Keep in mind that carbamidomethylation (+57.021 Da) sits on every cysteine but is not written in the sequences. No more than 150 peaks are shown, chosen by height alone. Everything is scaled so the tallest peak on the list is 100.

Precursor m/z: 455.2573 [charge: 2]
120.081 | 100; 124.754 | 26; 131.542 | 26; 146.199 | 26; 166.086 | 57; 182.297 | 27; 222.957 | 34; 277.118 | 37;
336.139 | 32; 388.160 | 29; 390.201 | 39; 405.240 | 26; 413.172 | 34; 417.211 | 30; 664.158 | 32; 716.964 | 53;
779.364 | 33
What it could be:
1. EFLIQIF, 0.90
Modified residues: none | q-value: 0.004 | Protein: Ribosome biogenesis protein BRX1 homolog (Brix1, Q9DCA5) | Species: Mus musculus | Neutral mass: 908.500 Da | Termini: one end was not made by the enzyme | Residues whose order the peaks leave open: E1-F2, I4-I6
Matched peaks:
| m/z | ion |
|---|---|
| 166.09 | y1 |
| 277.12 | b2 |
| 390.20 | b3 |
| 120.08 | imm F |

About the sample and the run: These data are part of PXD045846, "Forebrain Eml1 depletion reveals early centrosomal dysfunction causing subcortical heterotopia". Organism: Mus musculus. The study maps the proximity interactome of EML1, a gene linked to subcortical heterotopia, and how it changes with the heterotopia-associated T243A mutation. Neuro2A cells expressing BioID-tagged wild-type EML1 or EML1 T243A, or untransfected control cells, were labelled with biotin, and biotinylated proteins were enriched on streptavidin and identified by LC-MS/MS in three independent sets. The sample: strain: Neuro2A; material: cells; genotype: BioID-EML1 T243A mutant; treatment: biotin; dose: 0.05 mM; extract: streptavidin pull-down of biotinylated proteins. The peptides come from proteins digested with trypsin. These are HCD spectra acquired on Q Exactive.